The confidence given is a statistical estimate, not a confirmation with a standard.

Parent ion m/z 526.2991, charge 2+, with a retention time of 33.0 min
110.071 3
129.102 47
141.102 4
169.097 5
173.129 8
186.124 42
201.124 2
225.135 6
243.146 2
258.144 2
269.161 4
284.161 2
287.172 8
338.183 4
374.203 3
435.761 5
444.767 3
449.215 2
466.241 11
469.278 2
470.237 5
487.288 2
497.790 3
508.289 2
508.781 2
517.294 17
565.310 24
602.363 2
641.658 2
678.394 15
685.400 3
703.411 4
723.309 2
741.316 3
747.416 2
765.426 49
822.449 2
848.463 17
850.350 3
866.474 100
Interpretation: GKTSLVQRY (99%)
Modifications: none | Error: +1.4 ppm | Intensity explained: 77% | Backbone bonds with an ion: 8 of 8 | Protein match: Ras-related protein Rab-7L1 (RAB29, O14966) | Position in protein: 19-27 | Measured neutral mass: 1050.584 Da
Interpreted peaks: y2 +RY = 338.183, y3 +Q = 466.241, y4 +V = 565.310, y5 +L = 678.394, y6 +S = 765.426, y7 +T = 866.474, y8 2+ +K = 497.790, b2 +GK = 186.124, b3 +T = 287.172, b4 +S = 374.203, b5 +L = 487.288, b8 2+ +VQR = 435.761, y3-NH3 = 449.215, y6-H2O = 747.416, y7-H2O = 848.463, b2-NH3 = 169.097, b3-H2O = 269.161, b5-H2O = 469.278, p-H2O 2+ = 517.294, internal SL-CO = 173.129, internal SL = 201.124

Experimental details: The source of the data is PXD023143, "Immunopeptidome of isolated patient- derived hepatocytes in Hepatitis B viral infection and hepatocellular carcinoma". The sample is from Homo sapiens. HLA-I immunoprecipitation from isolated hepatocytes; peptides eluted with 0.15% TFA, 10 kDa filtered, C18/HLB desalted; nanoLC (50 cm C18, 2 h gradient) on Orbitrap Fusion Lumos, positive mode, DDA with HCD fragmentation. Sample details: extract: HLA-I bound peptides (immunoprecipitation). Enzyme field: none; sample not digested. Tandem mass spectra were obtained on Orbitrap Fusion Lumos by means of HCD fragmentation.